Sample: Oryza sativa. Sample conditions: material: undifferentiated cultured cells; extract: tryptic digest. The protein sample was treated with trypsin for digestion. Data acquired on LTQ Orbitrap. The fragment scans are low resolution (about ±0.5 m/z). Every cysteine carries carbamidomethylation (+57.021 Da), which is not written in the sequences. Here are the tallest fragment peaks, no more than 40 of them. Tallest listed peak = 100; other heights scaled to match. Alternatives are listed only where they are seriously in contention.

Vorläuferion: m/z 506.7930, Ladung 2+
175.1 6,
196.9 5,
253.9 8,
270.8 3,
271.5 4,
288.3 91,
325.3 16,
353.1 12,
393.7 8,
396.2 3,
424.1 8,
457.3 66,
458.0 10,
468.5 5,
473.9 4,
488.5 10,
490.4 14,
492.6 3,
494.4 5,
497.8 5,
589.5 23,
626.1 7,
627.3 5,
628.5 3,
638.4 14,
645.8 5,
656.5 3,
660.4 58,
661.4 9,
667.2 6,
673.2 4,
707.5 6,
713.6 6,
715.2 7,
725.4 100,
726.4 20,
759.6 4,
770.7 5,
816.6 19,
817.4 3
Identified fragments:
- y1, 175.1
- y2, 288.3
- y4, 490.4
- y5, 589.5
- y6, 660.4
- y7, 759.6
- y8, 816.6
- y9^2, 457.3
- b3, 253.9
- b4, 353.1
- b5, 424.1
- b8, 725.4
- b8-H2O, 707.5
- a4, 325.3
- a5, 396.2
- parent-H2O^2, 497.8
- y6 iso1, 661.4
- b8 iso1, 726.4
- y8 iso1, 817.4
Candidates, best first:
1) VPGVAVSDLR (prob. 0.99)
Modified residues: none
Chemical formula: C44H77N13O14
Calculated monoisotopic mass: 1011.5713 Da
Precursor mass error: +0.2 ppm
Bonds covered: 8 of 9
Protein match: Nucleoid DNA-binding protein cnd41-like (Os01g0598600, Q0JLH9)
Protein's organism: Oryza sativa
Observed mass: 1011.571 Da
Stretches of unproven order: S7-D8